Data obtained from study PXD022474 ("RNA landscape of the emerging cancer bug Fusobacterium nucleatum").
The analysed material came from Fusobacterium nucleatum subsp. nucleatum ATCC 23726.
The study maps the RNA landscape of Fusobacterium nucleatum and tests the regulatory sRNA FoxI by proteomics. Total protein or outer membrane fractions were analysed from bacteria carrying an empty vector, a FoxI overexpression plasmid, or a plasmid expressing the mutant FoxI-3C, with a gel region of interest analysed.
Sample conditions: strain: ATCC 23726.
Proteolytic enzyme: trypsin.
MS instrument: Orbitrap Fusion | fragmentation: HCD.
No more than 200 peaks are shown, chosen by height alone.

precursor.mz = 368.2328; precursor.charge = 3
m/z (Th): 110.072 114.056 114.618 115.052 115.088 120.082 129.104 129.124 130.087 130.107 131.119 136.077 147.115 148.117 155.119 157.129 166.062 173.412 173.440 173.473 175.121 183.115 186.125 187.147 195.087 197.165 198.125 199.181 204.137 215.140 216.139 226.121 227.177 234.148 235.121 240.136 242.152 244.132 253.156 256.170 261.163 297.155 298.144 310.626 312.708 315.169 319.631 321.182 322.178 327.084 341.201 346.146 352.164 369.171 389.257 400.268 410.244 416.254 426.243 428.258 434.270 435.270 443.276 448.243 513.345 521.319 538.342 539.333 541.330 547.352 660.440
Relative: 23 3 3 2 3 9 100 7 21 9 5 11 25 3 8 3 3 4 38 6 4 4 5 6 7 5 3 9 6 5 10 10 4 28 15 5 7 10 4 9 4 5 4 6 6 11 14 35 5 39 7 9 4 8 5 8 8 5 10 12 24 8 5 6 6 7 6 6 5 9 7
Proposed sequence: KADKLILSSK
Match probability: 0.99
Lower-ranked matches: none
PTMs: none; Formula: C49H91N13O15; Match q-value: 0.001; Protein: Glycosyltransferase, group 1 family protein (HMPREF0397_0424, D5RB39); Position in protein: 290-299; Precursor neutral mass: 1101.677 Da
Peak identities: [(147.115, "y1 +K"), (234.148, "y2 +S"), (321.182, "y3 +S"), (434.270, "y4 +L"), (547.352, "y5 +I"), (660.440, "y6 +L"), (315.169, "b3 +KAD"), (129.104, "y1-H2O"), (130.087, "y1-NH3"), (216.139, "y2-H2O"), (416.254, "y4-H2O"), (443.276, "y8-H2O²⁺"), (183.115, "b2-NH3"), (298.144, "b3-NH3"), (426.243, "b4-NH3"), (538.342, "b5-H2O"), (428.258, "int ADKL"), (130.107, "y1-H2O isotope"), (148.117, "y1 isotope"), (435.270, "y4 isotope")]